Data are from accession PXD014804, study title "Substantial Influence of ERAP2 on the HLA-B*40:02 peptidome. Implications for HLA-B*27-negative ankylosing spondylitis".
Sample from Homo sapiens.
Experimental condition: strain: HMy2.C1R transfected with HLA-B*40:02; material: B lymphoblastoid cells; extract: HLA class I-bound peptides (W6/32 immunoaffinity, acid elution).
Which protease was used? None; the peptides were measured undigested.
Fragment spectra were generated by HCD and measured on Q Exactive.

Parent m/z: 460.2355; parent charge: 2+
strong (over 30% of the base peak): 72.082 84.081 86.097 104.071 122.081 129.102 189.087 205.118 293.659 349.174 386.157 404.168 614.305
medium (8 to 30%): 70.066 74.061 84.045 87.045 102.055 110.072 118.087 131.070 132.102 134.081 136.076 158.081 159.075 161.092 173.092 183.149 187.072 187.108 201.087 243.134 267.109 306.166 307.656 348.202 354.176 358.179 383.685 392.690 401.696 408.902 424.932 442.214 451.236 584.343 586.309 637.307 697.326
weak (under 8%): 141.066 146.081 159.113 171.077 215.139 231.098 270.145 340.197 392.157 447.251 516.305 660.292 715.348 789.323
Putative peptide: HEHPITSV [high]
Chemical formula: C40H62N12O13 | Error: +0.6 ppm | Matched intensity: 51% | Protein: Intraflagellar transport protein 80 homolog (IFT80, Q9P2H3) | Position in protein: 228-235 | Species: Homo sapiens | Precursor neutral mass: 918.456 Da | Order not fixed by the main ion series: H1-E2, P4-I5
Assignments: y1 118.09, y2 205.12, y3 306.17, y5 516.31, b2 267.11, b3 404.17, b5 614.31, b5^2+ 307.66, b6 715.35, b6^2+ 358.18, b7^2+ 401.70, y2-H2O 187.11, b3-H2O 386.16, b6-H2O^2+ 349.17, b7-H2O^2+ 392.69, a5 586.31, internal TS-CO 161.09, internal TS-H2O 171.08, internal TS 189.09, internal IT 215.14, internal HPI 348.20, immonium P 70.07, immonium V 72.08, immonium T 74.06, immonium E-H2O 84.05, immonium L/I 86.10, immonium E 102.06, immonium H 110.07